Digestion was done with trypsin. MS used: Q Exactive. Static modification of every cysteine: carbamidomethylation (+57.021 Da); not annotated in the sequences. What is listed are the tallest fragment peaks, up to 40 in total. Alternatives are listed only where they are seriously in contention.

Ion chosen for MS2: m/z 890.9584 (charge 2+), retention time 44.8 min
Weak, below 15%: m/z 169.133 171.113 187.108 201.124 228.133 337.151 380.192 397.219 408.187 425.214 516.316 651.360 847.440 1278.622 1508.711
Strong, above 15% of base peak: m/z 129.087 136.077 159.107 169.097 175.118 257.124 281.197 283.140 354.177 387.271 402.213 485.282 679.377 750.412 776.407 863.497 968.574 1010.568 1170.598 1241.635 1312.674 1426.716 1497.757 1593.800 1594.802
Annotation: 175.12 = y1; 387.27 = y3; 516.32 = y4; 679.38 = y5; 750.41 = y6; 863.50 = y7; 1010.57 = y8; 1170.60 = y9; 1241.64 = y10; 1312.67 = y11; 1426.72 = y12; 1497.76 = y13; 1594.80 = y14; 847.44 = y15^2; 187.11 = b2; 169.10 = b2-H2O; 257.12 = int. ANA; 283.14 = int. PAN; 354.18 = int. PANA; 425.21 = int. PANAA; 136.08 = imm. Y
Leading candidate: SVPANAACFLAYELVR
Match confidence: 99%
Monoisotopic mass: 1779.8978 Da
Error: +2.5 ppm
Bond coverage: 14 of 15
Measured neutral mass: 1779.902 Da